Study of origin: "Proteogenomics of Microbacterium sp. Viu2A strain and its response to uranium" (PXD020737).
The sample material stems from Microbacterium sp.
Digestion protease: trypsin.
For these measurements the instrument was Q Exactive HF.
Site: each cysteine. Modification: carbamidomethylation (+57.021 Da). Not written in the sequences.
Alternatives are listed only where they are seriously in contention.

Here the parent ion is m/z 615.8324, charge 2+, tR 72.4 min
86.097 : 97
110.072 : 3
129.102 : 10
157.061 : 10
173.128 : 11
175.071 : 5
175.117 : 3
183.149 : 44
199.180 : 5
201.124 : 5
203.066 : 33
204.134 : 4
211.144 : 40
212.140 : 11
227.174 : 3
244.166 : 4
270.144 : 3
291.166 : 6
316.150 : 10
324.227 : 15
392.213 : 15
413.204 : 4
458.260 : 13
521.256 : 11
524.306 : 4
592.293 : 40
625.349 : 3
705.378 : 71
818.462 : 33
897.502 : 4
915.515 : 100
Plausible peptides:
  SDLPLLAETSGK (confidence 99%)
Chemical formula: C53H91N13O20
Intensity explained: 92%
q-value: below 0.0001
Identified fragments:
86.097 → L/I immonium
129.102 → y1-H2O
175.071 → a2
183.149 → int. LP-CO
199.180 → int. LL-CO
203.066 → b2
204.134 → y2
211.144 → int. LP
227.174 → int. LL
291.166 → y3
316.150 → b3
324.227 → int. LPL
392.213 → y4
413.204 → b4
458.260 → y9²⁺
521.256 → y5
524.306 → int. PLLAE
592.293 → y6
705.378 → y7
818.462 → y8
897.502 → y9-H2O
915.515 → y9